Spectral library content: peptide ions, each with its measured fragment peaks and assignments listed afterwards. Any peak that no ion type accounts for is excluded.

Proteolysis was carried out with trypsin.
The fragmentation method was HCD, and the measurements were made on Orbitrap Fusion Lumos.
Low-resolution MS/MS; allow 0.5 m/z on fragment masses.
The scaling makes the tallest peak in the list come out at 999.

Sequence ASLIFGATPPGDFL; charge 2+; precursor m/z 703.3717
254.15 225 [b3-18]
261.07 73 [y2-18]
272.20 138 [b3]
279.15 133 [y2]
357.24 143 [a4]
367.19 305 [b4-18]
385.29 82 [b4]
514.22 134 [b5-18]
532.32 115 [b5]
548.35 233 [y5]
589.34 80 [b6]
645.37 999 [y6]
646.34 362 [y6 13C]
728.42 78 [y7-18]
761.39 77 [b8]
Probability: 99%